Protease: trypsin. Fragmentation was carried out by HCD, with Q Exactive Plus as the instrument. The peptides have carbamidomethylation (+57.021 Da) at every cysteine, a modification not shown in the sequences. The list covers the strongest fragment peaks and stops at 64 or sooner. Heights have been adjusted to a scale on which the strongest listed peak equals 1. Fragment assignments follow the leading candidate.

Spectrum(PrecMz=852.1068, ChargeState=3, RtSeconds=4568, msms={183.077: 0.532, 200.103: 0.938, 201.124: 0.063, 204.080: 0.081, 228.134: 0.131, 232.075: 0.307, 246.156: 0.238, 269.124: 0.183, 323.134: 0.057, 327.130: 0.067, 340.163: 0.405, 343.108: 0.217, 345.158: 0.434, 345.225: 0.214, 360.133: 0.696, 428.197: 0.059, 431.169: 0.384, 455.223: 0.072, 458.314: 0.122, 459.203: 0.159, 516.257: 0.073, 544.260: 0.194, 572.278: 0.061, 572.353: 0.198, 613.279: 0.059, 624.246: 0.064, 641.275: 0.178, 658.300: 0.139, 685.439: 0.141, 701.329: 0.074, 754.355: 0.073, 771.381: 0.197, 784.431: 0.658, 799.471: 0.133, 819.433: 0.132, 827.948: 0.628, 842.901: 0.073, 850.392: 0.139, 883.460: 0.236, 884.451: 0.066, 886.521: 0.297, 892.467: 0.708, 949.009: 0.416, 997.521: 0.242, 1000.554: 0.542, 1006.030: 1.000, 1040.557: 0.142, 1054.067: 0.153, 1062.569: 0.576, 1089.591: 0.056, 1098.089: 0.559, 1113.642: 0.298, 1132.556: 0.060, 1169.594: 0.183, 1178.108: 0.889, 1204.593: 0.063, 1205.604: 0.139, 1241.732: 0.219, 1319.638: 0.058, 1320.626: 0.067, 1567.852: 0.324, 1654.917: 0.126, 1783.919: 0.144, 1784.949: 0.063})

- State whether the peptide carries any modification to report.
  No, there is none to report.

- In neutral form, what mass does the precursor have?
  By the relation M = (m/z − 1.00728) × 3, M is 2553.299 Da.

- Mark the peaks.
  183.077: b(2)-NH3+, 200.103: b(2)+, 204.080: internal CA-CO, 228.134: internal IN, 232.075: internal CA, 246.156: y(2)+, 327.130: internal PND, 343.108: b(3)-NH3+, 345.158: internal CAI, 345.225: y(3)+, 360.133: b(3)+, 431.169: b(4)+, 455.223: internal PNDK, 458.314: y(4)+, 459.203: internal CAIN, 516.257: a(5)+, 544.260: b(5)+, 572.353: y(5)+, 641.275: b(6)-NH3+, 658.300: b(6)+, 685.439: y(6)+, 754.355: b(7)-NH3+, 771.381: b(7)+, 784.431: y(14)++, 799.471: y(7)+, 819.433: y(15)-NH3++, 827.948: y(15)++, 883.460: y(16)-H2O++, 886.521: y(8)+, 892.467: y(16)++, 949.009: y(17)++, 997.521: y(18)-NH3++, 1000.554: y(9)+, 1006.030: y(18)++, 1054.067: y(19)-NH3++, 1062.569: y(19)++, 1089.591: y(20)-NH3++, 1098.089: y(20)++, 1113.642: y(10)+, 1169.594: y(21)-NH3++, 1178.108: y(21)++, 1241.732: y(11)+, 1567.852: y(14)+, 1783.919: y(16)+

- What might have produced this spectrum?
  AQCAINIESPNDKLNSNLNLVAR, probability 0.99

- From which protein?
  Protein YhjJ (yhjJ, P37648), residues 334 to 356.